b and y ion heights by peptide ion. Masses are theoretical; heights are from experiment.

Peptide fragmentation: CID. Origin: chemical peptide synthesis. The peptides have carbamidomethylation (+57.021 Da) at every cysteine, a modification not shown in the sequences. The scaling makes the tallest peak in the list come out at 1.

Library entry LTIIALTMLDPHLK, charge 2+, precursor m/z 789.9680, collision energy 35
260.197 | 0.065 (y2)
328.223 | 0.032 (b3)
397.256 | 0.052 (y3)
427.234 | 0.043 (y7^2)
441.307 | 0.019 (b4)
494.309 | 1.000 (y4)
512.344 | 0.120 (b5)
569.818 | 0.057 (y10^2)
609.336 | 0.421 (y5)
625.428 | 0.189 (b6)
626.360 | 0.089 (y11^2)
660.373 | 0.808 (b12^2)
682.902 | 0.136 (y12^2)
716.915 | 0.162 (b13^2)
722.420 | 0.339 (y6)
726.476 | 0.281 (b7)
733.426 | 0.151 (y13^2)
853.460 | 0.343 (y7)
857.516 | 0.144 (b8)
954.508 | 0.481 (y8)
970.601 | 0.160 (b9)
1067.592 | 0.354 (y9)
1085.627 | 0.221 (b10)
1138.629 | 0.264 (y10)
1182.680 | 0.009 (b11)
1251.713 | 0.080 (y11)
1319.739 | 0.075 (b12)
1364.797 | 0.021 (y12)
1432.823 | 0.171 (b13)
1465.845 | 0.009 (y13)

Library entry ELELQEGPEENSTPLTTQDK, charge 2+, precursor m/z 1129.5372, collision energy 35
372.177 | 0.030 (b3)
390.198 | 0.023 (y3)
485.261 | 0.014 (b4)
491.246 | 0.085 (y4)
552.780 | 0.001 (y10^2)
592.294 | 0.133 (y5)
613.319 | 0.033 (b5)
617.302 | 0.002 (y11^2)
681.823 | 0.001 (y12^2)
705.378 | 0.017 (y6)
730.349 | 0.005 (y13^2)
742.362 | 0.103 (b6)
758.860 | 0.012 (y14^2)
799.383 | 0.056 (b7)
802.430 | 1.000 (y7)
823.381 | 0.018 (y15^2)
887.411 | 0.088 (y16^2)
896.436 | 0.008 (b8)
903.478 | 0.152 (y8)
943.953 | 0.163 (y17^2)
990.510 | 0.165 (y9)
1008.474 | 0.066 (y18^2)
1025.479 | 0.039 (b9)
1065.016 | 0.008 (y19^2)
1104.553 | 0.230 (y10)
1154.521 | 0.052 (b10)
1233.596 | 0.108 (y11)
1268.564 | 0.062 (b11)
1355.596 | 0.056 (b12)
1362.638 | 0.011 (y12)
1456.644 | 0.285 (b13)
1459.691 | 0.326 (y13)
1516.713 | 0.667 (y14)
1553.697 | 0.003 (b14)
1645.755 | 0.264 (y15)
1666.781 | 0.073 (b15)
1767.828 | 0.052 (b16)
1773.814 | 0.046 (y16)
1868.876 | 0.022 (b17)
1886.898 | 0.006 (y17)
1996.935 | 0.018 (b18)

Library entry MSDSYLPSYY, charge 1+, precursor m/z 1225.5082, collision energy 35
345.145 | 0.023 (y2)
421.139 | 0.004 (b4)
432.177 | 0.011 (y3)
529.229 | 1.000 (y4)
584.202 | 0.017 (b5)
642.313 | 0.193 (y5)
697.286 | 0.189 (b6)
794.339 | 0.030 (b7)
805.377 | 0.011 (y6)
881.371 | 0.041 (b8)
892.409 | 0.006 (y7)
1007.436 | 0.008 (y8)
1044.434 | 0.417 (b9)
1094.468 | 0.004 (y9)

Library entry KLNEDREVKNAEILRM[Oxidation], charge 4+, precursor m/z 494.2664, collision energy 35
166.053 | 0.066 (y1)
178.618 | 0.003 (b3^2)
218.123 | 0.007 (y3^2)
242.186 | 0.007 (b2)
243.140 | 0.004 (b4^2)
252.805 | 0.011 (b6^3)
274.665 | 0.018 (y4^2)
295.819 | 0.006 (b7^3)
300.653 | 0.004 (b5^2)
322.154 | 0.033 (y2)
330.852 | 0.001 (y8^3)
339.186 | 0.019 (y5^2)
356.229 | 0.006 (b3)
406.889 | 0.033 (y10^3)
409.554 | 0.017 (b10^3)
431.726 | 0.057 (y7^2)
433.233 | 0.072 (b11^3)
435.238 | 0.289 (y3)
443.225 | 0.064 (b7^2)
458.922 | 0.225 (y11^3)
476.248 | 0.179 (b12^3)
485.272 | 0.455 (b4)
513.942 | 0.018 (b13^3)
540.279 | 0.046 (y13^3)
545.308 | 0.056 (y9^2)
548.323 | 0.329 (y4)
551.637 | 0.022 (b14^3)
556.807 | 0.132 (b9^2)
578.293 | 0.379 (y14^3)
600.299 | 0.079 (b5)
603.671 | 0.103 (b15^3)
609.829 | 0.182 (y10^2)
613.828 | 0.037 (b10^2)
615.988 | 1.000 (y15^3)
649.347 | 0.090 (b11^2)
677.365 | 0.155 (y5)
687.880 | 0.010 (y11^2)
713.868 | 0.053 (b12^2)
745.393 | 0.008 (y12^2)
748.402 | 0.053 (y6)
756.400 | 0.005 (b6)
770.410 | 0.002 (b13^2)
826.952 | 0.001 (b14^2)
862.445 | 0.024 (y7)
866.936 | 0.010 (y14^2)
984.511 | 0.009 (b8)
990.540 | 0.004 (y8)
1089.609 | 0.001 (y9)
1112.606 | 0.001 (b9)